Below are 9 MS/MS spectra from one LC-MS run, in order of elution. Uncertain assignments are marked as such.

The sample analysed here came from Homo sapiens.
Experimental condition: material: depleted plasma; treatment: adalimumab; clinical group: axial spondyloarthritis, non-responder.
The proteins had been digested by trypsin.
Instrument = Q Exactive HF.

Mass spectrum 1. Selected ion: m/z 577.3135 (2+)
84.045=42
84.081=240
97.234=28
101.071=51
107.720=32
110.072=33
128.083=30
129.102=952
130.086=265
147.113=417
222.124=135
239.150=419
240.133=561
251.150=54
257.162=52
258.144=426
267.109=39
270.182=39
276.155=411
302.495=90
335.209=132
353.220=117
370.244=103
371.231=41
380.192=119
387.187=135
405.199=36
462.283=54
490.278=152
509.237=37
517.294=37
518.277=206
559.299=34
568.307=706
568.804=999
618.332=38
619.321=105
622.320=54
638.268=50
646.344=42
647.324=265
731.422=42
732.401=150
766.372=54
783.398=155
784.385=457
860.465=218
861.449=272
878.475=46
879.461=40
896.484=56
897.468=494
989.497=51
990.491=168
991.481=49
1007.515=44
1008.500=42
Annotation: 147.113 -> y1 +K; 276.155 -> y2 +E; 405.199 -> y3 +Q[Deamidated]; 518.277 -> y4 +L; 647.324 -> y5 +E; 784.385 -> y6 +H; 897.468 -> y7 +L; 257.162 -> b2 +QK; 370.244 -> b3 +L; 878.475 -> b7; 1007.515 -> b8 +E; 129.102 -> y1-H2O; 130.086 -> y1-NH3; 258.144 -> y2-H2O; 387.187 -> y3-H2O; 766.372 -> y6-H2O; 879.461 -> y7-H2O; 239.150 -> b2-H2O; 240.133 -> b2-NH3; 353.220 -> b3-NH3; 490.278 -> b4-NH3; 618.332 -> b5-H2O; 619.321 -> b5-NH3; 731.422 -> b6-H2O; 732.401 -> b6-NH3; 860.465 -> b7-H2O; 861.449 -> b7-NH3; 989.497 -> b8-H2O; 990.491 -> b8-NH3; 101.071 -> a1; 568.307 -> precursor-H2O 2+; 568.804 -> precursor-NH3 2+; 251.150 -> internal-LH; 267.109 -> internal-HE; 380.192 -> internal-LHE; 509.237 -> internal-HELQ[Deamidated]; 84.045 -> E-H2O immonium; 84.081 -> K-NH3 immonium; 110.072 -> H immonium
Best hit: QKLHELQ[Deamidated]EK - near certain, 99%
Modified residues: deamidation on Q7; Molecular formula: C50H84N14O17; Monoisotopic mass: 1152.6139 Da; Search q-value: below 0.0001

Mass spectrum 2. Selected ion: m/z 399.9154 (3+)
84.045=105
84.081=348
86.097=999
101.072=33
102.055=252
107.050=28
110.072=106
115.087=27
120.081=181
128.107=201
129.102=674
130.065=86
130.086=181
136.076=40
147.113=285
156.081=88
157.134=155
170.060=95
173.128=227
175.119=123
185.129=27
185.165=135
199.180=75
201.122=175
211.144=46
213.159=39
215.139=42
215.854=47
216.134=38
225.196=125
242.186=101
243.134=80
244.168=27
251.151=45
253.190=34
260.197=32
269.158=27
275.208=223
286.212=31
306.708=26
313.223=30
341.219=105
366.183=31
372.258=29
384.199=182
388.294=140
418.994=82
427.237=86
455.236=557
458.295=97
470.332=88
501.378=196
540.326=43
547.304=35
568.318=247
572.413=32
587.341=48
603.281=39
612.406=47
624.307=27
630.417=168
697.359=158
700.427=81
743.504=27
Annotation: 147.113 -> y1 +K; 275.208 -> y2 +K; 388.294 -> y3 +I; 501.378 -> y4 +L; 630.417 -> y5 +E; 743.504 -> y6 +L; 372.258 -> y6 2+; 384.199 -> b3 +[Acetyl]-RQG; 455.236 -> b4 +A; 568.318 -> b5 +L; 697.359 -> b6 +E; 129.102 -> y1-H2O; 130.086 -> y1-NH3; 612.406 -> y5-H2O; 306.708 -> y5-H2O 2+; 366.183 -> b3-H2O; 540.326 -> a5; 157.134 -> internal-AL-CO; 185.129 -> internal-AL; 215.139 -> internal-LE-CO; 242.186 -> internal-IK; 243.134 -> internal-LE; 84.045 -> E-H2O immonium; 84.081 -> K-NH3 immonium; 86.097 -> L/I immonium; 101.072 -> Q immonium; 102.055 -> E immonium
Best hit: [Acetyl]-RQGALELIKK - very likely, 85%
Modified residues: acetylation on the N-terminus; Molecular formula: C53H96N16O15; Monoisotopic mass: 1196.7241 Da; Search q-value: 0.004

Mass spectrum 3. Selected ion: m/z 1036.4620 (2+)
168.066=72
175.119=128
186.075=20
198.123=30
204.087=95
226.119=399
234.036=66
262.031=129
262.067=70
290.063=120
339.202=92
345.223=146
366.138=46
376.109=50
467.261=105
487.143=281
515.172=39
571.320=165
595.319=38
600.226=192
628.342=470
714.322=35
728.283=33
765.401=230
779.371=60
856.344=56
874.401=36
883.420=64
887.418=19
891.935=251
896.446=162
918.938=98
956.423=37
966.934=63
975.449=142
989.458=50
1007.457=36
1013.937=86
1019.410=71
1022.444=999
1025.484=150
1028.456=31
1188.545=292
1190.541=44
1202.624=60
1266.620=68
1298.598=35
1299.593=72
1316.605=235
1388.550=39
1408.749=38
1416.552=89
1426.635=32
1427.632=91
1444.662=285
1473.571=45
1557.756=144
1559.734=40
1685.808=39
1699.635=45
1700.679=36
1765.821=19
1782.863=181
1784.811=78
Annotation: nothing assigned
Best hit: not identified

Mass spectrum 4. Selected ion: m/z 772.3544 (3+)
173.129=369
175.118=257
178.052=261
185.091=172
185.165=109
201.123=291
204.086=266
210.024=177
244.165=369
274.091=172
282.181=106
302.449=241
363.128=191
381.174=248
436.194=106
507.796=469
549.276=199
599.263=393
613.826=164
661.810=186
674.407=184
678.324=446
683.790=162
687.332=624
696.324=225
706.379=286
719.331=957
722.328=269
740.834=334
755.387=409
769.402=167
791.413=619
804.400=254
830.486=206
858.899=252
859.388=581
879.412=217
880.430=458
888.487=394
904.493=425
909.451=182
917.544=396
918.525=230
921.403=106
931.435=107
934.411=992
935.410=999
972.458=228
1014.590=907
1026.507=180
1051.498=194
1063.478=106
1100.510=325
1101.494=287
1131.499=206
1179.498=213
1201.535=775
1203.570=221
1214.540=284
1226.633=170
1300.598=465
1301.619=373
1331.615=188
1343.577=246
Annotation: 880.430 -> y7; 1100.510 -> y9 +GY; 1214.540 -> y10 +N; 1343.577 -> y11 +E; 858.899 -> y14 2+ +PYL; 599.263 -> b4; 696.324 -> b5 +P; 859.388 -> b6 +Y; 972.458 -> b7 +L; 1101.494 -> b8 +E
Best hit: KC[Carbamidomethyl]YFPYLENGYNQ[Deamidated]NYGRK - toss-up, 40%; alternatively KC[Carbamidomethyl]YFPYLENGYN[Deamidated]QNYGRK - long shot, 15%; alternatively KC[Carbamidomethyl]YFPYLENGYNQN[Deamidated]YGRK - long shot, 15%

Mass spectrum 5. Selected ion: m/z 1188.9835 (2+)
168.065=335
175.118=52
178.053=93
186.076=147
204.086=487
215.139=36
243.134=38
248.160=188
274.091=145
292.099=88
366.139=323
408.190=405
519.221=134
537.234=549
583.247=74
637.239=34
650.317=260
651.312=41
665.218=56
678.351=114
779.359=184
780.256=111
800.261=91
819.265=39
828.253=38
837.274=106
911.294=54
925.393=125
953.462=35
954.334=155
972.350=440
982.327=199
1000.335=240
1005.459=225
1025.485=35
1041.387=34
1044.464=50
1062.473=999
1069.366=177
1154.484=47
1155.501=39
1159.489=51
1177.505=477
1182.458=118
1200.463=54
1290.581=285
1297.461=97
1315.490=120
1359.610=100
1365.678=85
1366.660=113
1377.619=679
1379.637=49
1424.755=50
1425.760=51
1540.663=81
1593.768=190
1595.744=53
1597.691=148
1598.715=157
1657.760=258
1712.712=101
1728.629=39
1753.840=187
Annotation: 248.160 -> y2 +TK; 408.190 -> y3 +C[Carbamidomethyl]; 537.234 -> y4 +E; 650.317 -> y5 +I; 779.359 -> y6 +E; 1005.459 -> y8 +PE; 1062.473 -> y9 +G; 1177.505 -> y10 +D; 1290.581 -> y11 +L; 1377.619 -> y12 +S; 1540.663 -> y13 +Y; 1597.691 -> y14 +G; 1712.712 -> y15 +D; 925.393 -> y16 2+ +H; 780.256 -> b7; 837.274 -> b8 +G; 1000.335 -> b9 +Y; 1200.463 -> b11 +SL; 1315.490 -> b12 +D; 519.221 -> y4-H2O; 1044.464 -> y9-H2O; 1159.489 -> y10-H2O; 1359.610 -> y12-H2O; 819.265 -> b8-H2O; 982.327 -> b9-H2O; 1069.366 -> b10-H2O; 1182.458 -> b11-H2O; 1297.461 -> b12-H2O; 972.350 -> a9; 215.139 -> internal-EI-CO; 243.134 -> internal-EI
Best hit: ATFGC[Trioxidation]HDGYSLDGPEEIEC[Carbamidomethyl]TK - very likely, 85%
Modified residues: trioxidation on C5 and carbamidomethylation on C19; Molecular formula: C98H145N25O40S2; Monoisotopic mass: 2375.9522 Da; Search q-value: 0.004

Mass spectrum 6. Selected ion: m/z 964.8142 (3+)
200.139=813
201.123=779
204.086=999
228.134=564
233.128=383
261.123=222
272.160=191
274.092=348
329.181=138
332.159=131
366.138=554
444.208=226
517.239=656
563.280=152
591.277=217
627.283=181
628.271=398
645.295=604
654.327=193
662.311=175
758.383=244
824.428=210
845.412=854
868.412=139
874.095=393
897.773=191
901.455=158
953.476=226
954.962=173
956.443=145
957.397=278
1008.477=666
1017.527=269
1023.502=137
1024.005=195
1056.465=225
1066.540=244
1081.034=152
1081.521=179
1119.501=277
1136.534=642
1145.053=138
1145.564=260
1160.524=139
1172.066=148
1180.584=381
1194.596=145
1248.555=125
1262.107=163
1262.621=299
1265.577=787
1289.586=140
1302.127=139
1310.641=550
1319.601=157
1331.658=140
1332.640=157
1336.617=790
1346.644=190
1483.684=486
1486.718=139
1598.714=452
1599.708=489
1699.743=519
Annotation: 654.327 -> y5; 824.428 -> y7 +GL; 953.476 -> y8 +E; 1066.540 -> y9 +L; 1194.596 -> y10 +Q; 1331.658 -> y11 +H; 1023.502 -> y17 2+; 1081.034 -> y18 2+ +D; 1145.053 -> y19 2+ +Q; 1180.584 -> y20 2+ +A; 1262.107 -> y21 2+ +Y; 1310.641 -> y22 2+ +P; 874.095 -> y22 3+; 897.773 -> y23 3+ +A; 201.123 -> b2 +SL; 272.160 -> b3 +A; 1332.640 -> b12; 261.123 -> y2-NH3; 1136.534 -> y19-NH3 2+; 1172.066 -> y20-NH3 2+; 1302.127 -> y22-NH3 2+; 332.159 -> internal-APY; 1024.005 -> y17 2+ isotope; 1145.564 -> y19 2+ isotope
Best hit: SLAPYAQDTQEKLN[Deamidated]HQLEGLTFQMK via the M+1 peak - very likely, 85%
Modified residues: deamidation on N14; Molecular formula: C127H199N33O42S; Monoisotopic mass: 2890.4171 Da

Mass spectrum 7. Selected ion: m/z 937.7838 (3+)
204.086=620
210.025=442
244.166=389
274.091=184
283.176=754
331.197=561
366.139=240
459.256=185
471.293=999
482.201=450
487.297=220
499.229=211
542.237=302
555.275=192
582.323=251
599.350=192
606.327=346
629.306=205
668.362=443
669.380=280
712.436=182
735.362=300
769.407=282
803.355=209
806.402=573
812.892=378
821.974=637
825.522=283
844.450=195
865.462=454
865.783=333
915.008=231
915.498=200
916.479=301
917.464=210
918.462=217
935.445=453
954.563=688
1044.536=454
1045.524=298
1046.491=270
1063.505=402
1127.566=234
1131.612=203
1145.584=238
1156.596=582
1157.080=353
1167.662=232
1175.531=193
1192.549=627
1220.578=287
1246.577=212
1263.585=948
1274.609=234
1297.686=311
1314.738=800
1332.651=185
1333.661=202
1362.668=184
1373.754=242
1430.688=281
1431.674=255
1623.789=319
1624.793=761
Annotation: 244.166 -> y2 +PK; 331.197 -> y3 +S; 459.256 -> y4 +Q; 606.327 -> y5 +F; 735.362 -> y6 +E; 806.402 -> y7 +A; 935.445 -> y8 +E; 1063.505 -> y9 +Q; 1192.549 -> y10 +E; 1263.585 -> y11 +A; 1362.668 -> y12 +V; 555.275 -> b5; 668.362 -> b6 +I; 769.407 -> b7 +T; 916.479 -> b8 +F; 1044.536 -> b9 +Q; 1145.584 -> b10 +T; 1175.531 -> y10-NH3; 1127.566 -> b10-H2O; 1430.688 -> b13-H2O; 1431.674 -> b13-NH3
Best hit: LPTQ[Deamidated]NITFQTESSVAEQEAEFQSPK via the M+1 peak - very likely, 90%
Modified residues: deamidation on Q4; Molecular formula: C122H188N30O46; Monoisotopic mass: 2809.3294 Da

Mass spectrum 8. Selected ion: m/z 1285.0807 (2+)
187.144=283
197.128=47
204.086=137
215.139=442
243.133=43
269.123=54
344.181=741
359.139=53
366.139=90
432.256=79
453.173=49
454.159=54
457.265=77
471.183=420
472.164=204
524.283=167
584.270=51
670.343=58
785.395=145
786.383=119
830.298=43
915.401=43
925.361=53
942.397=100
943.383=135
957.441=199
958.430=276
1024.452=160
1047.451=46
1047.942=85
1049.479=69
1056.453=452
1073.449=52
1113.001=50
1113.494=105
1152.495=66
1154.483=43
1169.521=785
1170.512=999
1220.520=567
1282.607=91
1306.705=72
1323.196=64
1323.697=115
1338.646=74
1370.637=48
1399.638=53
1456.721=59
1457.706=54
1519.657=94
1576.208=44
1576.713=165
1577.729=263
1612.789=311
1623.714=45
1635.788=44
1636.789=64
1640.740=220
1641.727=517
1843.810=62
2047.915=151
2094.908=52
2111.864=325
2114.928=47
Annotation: 524.283 -> y4; 785.395 -> y6 +FN; 957.441 -> y8 +GD; 1169.521 -> y10 +PD; 1282.607 -> y11 +I; 1640.740 -> y14 +PNM[Oxidation]; 1056.453 -> y19 2+; 1113.001 -> y20 2+ +I; 215.139 -> b2 +TL; 344.181 -> b3 +E; 457.265 -> b4 +I; 1399.638 -> b13; 1152.495 -> y10-NH3; 1623.714 -> y14-NH3; 1024.452 -> y19-CH4SO 2+; 1047.451 -> y19-H2O 2+; 1047.942 -> y19-NH3 2+; 197.128 -> b2-H2O; 187.144 -> a2; 243.133 -> internal-LE; 359.139 -> internal-PNM[Oxidation]; 472.164 -> internal-PGN[Deamidated]SD; 1113.494 -> y20 2+ isotope
Best hit: TLEIPGN[Deamidated]SDPNM[Oxidation]IPDGDFNSYVR via the M+1 peak - very likely, 85%
Modified residues: deamidation on N7 and oxidation on M12; Molecular formula: C110H166N28O41S; Monoisotopic mass: 2567.1486 Da

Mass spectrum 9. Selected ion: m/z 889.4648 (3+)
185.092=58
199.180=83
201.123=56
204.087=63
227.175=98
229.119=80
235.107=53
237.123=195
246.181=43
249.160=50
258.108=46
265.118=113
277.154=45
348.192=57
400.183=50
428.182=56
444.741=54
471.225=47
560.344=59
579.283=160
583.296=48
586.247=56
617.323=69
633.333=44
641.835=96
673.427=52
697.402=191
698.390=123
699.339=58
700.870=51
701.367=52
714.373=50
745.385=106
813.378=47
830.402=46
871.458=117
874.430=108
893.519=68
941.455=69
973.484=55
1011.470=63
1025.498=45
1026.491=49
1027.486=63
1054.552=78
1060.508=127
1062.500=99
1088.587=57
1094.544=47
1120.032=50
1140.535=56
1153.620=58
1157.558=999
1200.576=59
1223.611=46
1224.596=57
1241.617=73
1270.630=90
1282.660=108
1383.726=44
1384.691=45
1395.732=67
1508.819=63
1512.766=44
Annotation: 246.181 -> y2 +VK; 617.323 -> y5 +NEQ; 745.385 -> y6 +Q; 874.430 -> y7 +E; 1060.508 -> y8 +W; 1157.558 -> y9 +P; 579.283 -> y9 2+; 1270.630 -> y10 +L; 1383.726 -> y11 +I; 1512.766 -> y12 +Q[Deamidated]; 185.092 -> b2 +SP; 400.183 -> b4 +SQ; 471.225 -> b5 +A; 586.247 -> b6 +D; 699.339 -> b7 +I; 813.378 -> b8 +N; 941.455 -> b9 +K; 1054.552 -> b10 +I; 1153.620 -> b11 +V; 1282.660 -> b12 +Q[Deamidated]; 641.835 -> b12 2+; 1395.732 -> b13 +I; 1508.819 -> b14 +L; 1140.535 -> y9-NH3; 199.180 -> internal-IL-CO; 201.123 -> internal-DI-CO; 227.175 -> internal-IL; 229.119 -> internal-DI; 258.108 -> internal-EQ
Best hit: SPSQADINKIVQ[Deamidated]ILPWEQNEQVK via the M+1 peak - very likely, 90%
Modified residues: deamidation on Q12; Molecular formula: C118H189N31O39; Monoisotopic mass: 2664.3759 Da